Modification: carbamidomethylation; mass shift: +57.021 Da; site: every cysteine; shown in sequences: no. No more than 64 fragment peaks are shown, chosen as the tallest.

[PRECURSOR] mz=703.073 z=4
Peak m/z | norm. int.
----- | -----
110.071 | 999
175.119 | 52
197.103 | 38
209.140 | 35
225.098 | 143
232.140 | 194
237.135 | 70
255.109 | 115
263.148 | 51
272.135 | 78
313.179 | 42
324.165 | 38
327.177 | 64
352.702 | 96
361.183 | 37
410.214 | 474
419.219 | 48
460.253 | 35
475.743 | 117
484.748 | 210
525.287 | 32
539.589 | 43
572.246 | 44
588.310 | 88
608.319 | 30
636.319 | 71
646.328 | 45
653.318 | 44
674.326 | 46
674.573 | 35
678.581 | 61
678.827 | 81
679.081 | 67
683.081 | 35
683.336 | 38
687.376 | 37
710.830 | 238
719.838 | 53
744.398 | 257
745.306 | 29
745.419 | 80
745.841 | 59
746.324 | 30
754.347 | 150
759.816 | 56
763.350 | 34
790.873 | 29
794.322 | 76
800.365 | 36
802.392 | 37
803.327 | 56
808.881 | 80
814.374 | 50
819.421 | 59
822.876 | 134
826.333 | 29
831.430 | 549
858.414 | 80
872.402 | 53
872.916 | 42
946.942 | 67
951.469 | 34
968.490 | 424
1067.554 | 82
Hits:
  DRPRQPS[Phospho]PSQSSDSHVHSGVQVEGR	very likely
Formula: C110H178N41O44P; Calculated mass: 2808.2689 Da; Bonds covered: 18 of 24; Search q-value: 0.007; Protein match: Truncated profilaggrin/filaggrin flaky tail mutant form (Flg, C1KG51); Neutral mass: 2808.263 Da; Stretches of unproven order: D1-R2, P6-S7, P8-Q10, S11-D13
Ion assignments: y1 175.119, y2 232.140, y3 361.183, y4 460.253, y5 588.310, y6 687.376, y7 744.398, y8 831.430, y9 968.490, y9++ 484.748, y10 1067.554, y12++ 646.328, y15++ 790.873, y18++ 946.942, y22+++ 814.374, b2 272.135, b4 525.287, b4++ 263.148, b5++ 327.177, b13++ 759.816, b14++ 803.327, y9-NH3 951.469, y9-H2O++ 475.743, b2-NH3 255.109, b5-NH3 636.319, b7-H3PO4 819.421, b7-H3PO4++ 410.214, b12-H3PO4++ 653.318, b13-H3PO4++ 710.830, b14-H3PO4++ 754.347, b14-H2O++ 794.322, b15-H3PO4++ 822.876, b16-H3PO4++ 872.402, prec-H3PO4++++ 678.581, internal SH-CO 197.103, internal HV-CO 209.140, internal SH 225.098, internal HV 237.135, internal SHV 324.165, imm(H) 110.071, prec-H3PO4++++ isotope 678.827, prec-H3PO4++++ 2nd isotope 679.081

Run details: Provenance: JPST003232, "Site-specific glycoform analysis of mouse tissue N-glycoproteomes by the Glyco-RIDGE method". Organism: Mus musculus. Enzyme: trypsin. Instrument | LTQ Orbitrap Velos.